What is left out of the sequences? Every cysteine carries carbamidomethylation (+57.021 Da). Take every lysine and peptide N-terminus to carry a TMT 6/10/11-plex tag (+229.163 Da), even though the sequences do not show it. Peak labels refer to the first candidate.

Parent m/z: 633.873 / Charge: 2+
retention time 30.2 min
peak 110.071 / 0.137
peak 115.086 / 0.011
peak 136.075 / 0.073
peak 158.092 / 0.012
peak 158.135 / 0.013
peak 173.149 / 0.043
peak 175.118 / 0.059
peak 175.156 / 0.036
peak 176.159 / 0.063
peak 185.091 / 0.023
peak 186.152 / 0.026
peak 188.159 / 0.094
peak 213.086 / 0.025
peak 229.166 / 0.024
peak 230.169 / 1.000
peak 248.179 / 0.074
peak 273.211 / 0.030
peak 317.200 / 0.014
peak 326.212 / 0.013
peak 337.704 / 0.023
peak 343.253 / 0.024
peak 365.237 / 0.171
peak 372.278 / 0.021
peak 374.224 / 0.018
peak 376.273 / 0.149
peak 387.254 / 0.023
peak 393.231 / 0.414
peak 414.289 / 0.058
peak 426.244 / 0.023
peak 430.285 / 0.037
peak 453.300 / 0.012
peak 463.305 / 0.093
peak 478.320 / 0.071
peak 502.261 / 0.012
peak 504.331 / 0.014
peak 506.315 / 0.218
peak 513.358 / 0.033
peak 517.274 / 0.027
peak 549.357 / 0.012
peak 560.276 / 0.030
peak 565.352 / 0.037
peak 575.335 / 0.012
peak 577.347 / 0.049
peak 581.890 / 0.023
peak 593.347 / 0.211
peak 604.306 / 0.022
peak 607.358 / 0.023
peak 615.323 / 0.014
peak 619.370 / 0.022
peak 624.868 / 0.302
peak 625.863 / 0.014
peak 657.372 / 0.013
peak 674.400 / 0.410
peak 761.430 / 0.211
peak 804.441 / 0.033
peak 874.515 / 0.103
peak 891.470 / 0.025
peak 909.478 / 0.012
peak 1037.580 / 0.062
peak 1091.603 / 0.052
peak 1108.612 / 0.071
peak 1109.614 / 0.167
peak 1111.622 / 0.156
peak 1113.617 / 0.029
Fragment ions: [(136.08, "immonium Y"), (185.09, "SP internal"), (230.17, "tag ion"), (337.70, "y4(2+)"), (365.24, "a1"), (376.27, "y1"), (393.23, "b1"), (463.31, "y2"), (478.32, "a2"), (506.32, "b2"), (565.35, "a3"), (575.34, "b3-18"), (577.35, "y3"), (593.35, "b3"), (624.87, "precursor-18(2+)"), (657.37, "y4-17"), (674.40, "y4"), (761.43, "y5"), (804.44, "b5"), (874.52, "y6"), (891.47, "b6")]
Match: YLSPNSK
Probability correct: 99%
Other contenders: n/a
Formula: C52[13C]8H97N11[15N]2O16
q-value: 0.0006
From protein: Gamma-parvin (Parvg, Q9ERD8)
Location: 32-38
Protein's organism: Mus musculus
Residues the ladder does not order: none

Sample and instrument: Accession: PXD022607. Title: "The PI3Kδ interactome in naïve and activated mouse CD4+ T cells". The specimen is from Mus musculus. The sample: material: CD4+ T cell blasts; extract: streptavidin affinity purification; mixed: p110δ-AviTag vs control pull-down, unstimulated vs TCR-stimulated. The sample was digested using trypsin. Spectra were recorded on Q Exactive Plus using HCD fragmentation.